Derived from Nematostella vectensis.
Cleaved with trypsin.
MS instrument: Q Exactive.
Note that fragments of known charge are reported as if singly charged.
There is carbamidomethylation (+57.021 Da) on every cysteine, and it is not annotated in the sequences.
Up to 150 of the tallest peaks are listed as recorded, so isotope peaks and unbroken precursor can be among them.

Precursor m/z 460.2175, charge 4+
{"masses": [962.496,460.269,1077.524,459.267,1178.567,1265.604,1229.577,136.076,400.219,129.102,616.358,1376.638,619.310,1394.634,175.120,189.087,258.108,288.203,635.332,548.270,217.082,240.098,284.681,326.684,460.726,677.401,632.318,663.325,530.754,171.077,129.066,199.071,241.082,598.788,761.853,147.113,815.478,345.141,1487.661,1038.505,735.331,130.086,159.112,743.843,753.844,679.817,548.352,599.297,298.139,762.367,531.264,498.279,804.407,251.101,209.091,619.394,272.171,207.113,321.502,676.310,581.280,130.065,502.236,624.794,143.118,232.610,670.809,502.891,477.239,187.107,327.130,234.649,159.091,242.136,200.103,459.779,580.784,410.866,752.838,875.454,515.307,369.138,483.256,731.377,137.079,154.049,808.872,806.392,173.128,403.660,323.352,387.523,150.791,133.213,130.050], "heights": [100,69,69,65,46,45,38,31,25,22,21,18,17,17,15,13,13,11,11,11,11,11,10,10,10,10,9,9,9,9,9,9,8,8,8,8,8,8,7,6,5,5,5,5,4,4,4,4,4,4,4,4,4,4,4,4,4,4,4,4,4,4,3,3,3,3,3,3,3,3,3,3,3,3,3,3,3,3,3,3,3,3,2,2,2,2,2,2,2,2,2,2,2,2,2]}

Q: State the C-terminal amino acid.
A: Arginine, R.

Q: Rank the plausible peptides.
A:
1. VSEQESTDYFHSRPR (prob. 0.99)

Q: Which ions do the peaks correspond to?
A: {"175.12": "y(1)", "272.17": "y(2)", "515.31": "y(4)", "326.68": "y(5)^2", "400.22": "y(6)^2", "962.50": "y(7)", "321.50": "y(7)^3", "1077.52": "y(8)", "1178.57": "y(9)", "1265.60": "y(10)", "1394.63": "y(11)", "761.85": "y(12)^2", "187.11": "b(2)", "498.28": "y(4)-NH3", "635.33": "y(5)-NH3", "530.75": "y(8)-NH3^2", "580.78": "y(9)-H2O^2", "581.28": "y(9)-NH3^2", "624.79": "y(10)-NH3^2", "1376.64": "y(11)-H2O", "298.14": "b(3)-H2O", "159.11": "a(2)", "171.08": "int ST-H2O", "189.09": "int ST", "199.07": "int SE-H2O", "217.08": "int SE", "240.10": "int EQ-H2O", "258.11": "int EQ", "327.13": "int SEQ-H2O", "345.14": "int SEQ", "136.08": "Imm-Y", "137.08": "Imm-Y isotope"}

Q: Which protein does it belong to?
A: pyridoxal 5'-phosphate synthase (NEMVEDRAFT_v1g80869, A7RG83), residues 111 to 125.